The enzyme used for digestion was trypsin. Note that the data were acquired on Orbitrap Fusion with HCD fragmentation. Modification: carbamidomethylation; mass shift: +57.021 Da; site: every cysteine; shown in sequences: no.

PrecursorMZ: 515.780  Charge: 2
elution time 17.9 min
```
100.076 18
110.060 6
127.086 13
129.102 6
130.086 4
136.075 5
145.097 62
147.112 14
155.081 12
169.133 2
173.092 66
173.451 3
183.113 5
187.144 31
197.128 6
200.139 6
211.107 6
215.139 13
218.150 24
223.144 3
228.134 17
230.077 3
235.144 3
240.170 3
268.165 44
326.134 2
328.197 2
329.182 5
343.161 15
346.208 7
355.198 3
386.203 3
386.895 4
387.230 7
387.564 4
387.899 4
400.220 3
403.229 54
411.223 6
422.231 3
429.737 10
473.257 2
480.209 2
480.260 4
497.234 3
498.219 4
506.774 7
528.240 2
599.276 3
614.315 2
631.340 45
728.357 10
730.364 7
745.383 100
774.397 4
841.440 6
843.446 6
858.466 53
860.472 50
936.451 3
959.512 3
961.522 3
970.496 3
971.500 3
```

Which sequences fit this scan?
1. ATLNDLGQAK | 0.99

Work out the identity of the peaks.
129.10  y1-H2O
130.09  y1-NH3
145.10  a2
147.11  y1
155.08  b2-H2O
173.09  b2
187.14  int TL-CO
197.13  int TL-H2O
200.14  y2-H2O
215.14  int TL
218.15  y2
228.13  int LN
230.08  int ND
268.17  b3-H2O
328.20  y3-H2O
329.18  y3-NH3
343.16  int LND
346.21  y3
386.20  y4-NH3
400.22  b4
403.23  y4
429.74  y8^2
480.26  y9^2
497.23  b5-H2O
498.22  b5-NH3
506.77  parent-H2O^2
614.32  y6-NH3
631.34  y6
728.36  y7-NH3
745.38  y7
841.44  y8-NH3
858.47  y8
959.51  y9

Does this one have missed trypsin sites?
Count: 0.

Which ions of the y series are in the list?
y1, y2, y3, y4, y6, y7, y8 and y9.